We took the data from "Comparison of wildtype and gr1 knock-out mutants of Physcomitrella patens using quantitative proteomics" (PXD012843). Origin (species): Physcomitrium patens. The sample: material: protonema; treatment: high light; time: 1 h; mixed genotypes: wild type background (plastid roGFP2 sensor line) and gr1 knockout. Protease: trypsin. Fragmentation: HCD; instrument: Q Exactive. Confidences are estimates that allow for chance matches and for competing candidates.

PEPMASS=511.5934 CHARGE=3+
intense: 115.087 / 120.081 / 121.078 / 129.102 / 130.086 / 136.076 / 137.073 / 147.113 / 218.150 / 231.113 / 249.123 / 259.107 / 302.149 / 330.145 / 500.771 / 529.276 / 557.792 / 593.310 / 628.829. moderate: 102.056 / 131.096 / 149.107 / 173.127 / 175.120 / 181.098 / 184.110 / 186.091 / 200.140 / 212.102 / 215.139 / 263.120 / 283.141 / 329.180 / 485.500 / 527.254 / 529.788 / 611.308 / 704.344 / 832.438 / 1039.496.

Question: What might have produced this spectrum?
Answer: EFAAGGPAKDELEAK
Confidence in the match: firm

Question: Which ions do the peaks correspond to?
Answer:
mz,ion
147.113,y1
218.150,y2
704.344,y6
832.438,y7
500.771,y9^2+
529.276,y10^2+
557.792,y11^2+
593.310,y12^2+
628.829,y13^2+
129.102,y1-H2O
130.086,y1-NH3
200.140,y2-H2O
329.180,y3-H2O
259.107,b2-H2O
330.145,b3-H2O
102.056,a1
249.123,a2
212.102,internal GGP
283.141,internal AGGP
120.081,F immonium